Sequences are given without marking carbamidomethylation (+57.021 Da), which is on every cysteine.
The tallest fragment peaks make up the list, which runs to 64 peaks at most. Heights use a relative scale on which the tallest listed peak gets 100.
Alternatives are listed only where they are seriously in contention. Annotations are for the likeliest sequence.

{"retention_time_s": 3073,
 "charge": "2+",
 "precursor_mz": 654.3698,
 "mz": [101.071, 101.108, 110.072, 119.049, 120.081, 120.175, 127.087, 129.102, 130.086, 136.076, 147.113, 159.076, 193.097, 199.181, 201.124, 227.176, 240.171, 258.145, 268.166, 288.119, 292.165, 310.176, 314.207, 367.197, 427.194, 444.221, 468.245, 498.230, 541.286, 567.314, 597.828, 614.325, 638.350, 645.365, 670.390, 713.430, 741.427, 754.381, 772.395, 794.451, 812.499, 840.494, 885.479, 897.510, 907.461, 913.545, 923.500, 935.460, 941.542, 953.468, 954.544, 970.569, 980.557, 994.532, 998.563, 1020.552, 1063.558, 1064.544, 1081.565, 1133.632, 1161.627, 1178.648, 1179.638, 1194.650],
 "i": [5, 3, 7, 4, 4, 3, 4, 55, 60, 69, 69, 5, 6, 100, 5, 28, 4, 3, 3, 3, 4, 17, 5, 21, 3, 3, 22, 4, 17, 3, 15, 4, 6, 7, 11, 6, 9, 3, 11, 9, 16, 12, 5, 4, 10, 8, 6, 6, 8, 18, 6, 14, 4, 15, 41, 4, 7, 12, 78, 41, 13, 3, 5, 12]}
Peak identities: 101.108 -> imm. K; 129.102 -> y1-H2O; 130.086 -> y1-NH3; 136.076 -> imm. Y; 147.113 -> y1; 159.076 -> int(SA); 199.181 -> a2; 201.124 -> int(LS); 227.176 -> b2; 258.145 -> int(VTG); 288.119 -> int(SAE); 292.165 -> y2-H2O; 310.176 -> y2; 314.207 -> b3; 367.197 -> y3; 444.221 -> int(SAER); 468.245 -> y4; 541.286 -> y10²⁺; 567.314 -> y5; 597.828 -> y11²⁺; 638.350 -> y6; 645.365 -> precursor-H2O²⁺; 670.390 -> b6; 713.430 -> a7; 741.427 -> b7; 794.451 -> y7; 812.499 -> a8; 840.494 -> b8; 913.545 -> a9; 923.500 -> y8; 941.542 -> b9; 970.569 -> a10; 980.557 -> b10-H2O; 994.532 -> y9; 998.563 -> b10; 1063.558 -> y10-H2O; 1064.544 -> y10-NH3; 1081.565 -> y10; 1133.632 -> a11; 1161.627 -> b11; 1194.650 -> y11
Shortlist: {"LLSAERAVTGYK": 0.99}
Modifications: none
Molecular formula: C58H98N16O18
Protein match: Plectin (Plec, Q9QXS1)
Organism: Mus musculus
Order not shown by the fragments: none

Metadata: This sample is of Mus musculus origin. Recorded for this sample: fraction: SAX fraction pH 11. For digestion, trypsin was used. The fragments were produced by HCD.